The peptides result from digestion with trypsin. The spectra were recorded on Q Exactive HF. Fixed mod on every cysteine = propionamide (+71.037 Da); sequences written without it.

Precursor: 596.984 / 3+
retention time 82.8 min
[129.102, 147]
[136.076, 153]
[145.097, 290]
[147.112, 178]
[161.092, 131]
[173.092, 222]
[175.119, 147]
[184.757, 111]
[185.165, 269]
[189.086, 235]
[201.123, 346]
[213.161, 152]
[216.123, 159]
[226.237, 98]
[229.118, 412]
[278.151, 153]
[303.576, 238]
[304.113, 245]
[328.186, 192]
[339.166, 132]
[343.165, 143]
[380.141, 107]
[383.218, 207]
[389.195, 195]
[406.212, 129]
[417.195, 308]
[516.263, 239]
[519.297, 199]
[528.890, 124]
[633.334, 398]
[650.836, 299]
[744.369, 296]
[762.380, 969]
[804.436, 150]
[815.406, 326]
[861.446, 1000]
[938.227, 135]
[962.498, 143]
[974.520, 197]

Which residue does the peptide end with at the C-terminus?
Lysine, symbol K.

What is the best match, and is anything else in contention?
STDLVVEAIVENLQMK (prob. 99%)

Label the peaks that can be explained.
y1 147.112, y2 278.151, y3 406.212, y4 519.297, y5 633.334, y6 762.380, y7 861.446, y8 974.520, b2 189.086, b3 304.113, b4 417.195, b5 516.263, b7 744.369, b8 815.406, y1-H2O 129.102, a2 161.092, int(DL-CO) 201.123, int(DL) 229.118, int(DLV) 328.186

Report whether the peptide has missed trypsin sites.
Count: 0.

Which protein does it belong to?
Hydroxyacyl-coenzyme A dehydrogenase, mitochondrial (HADH, F1N338), residues 112 to 127.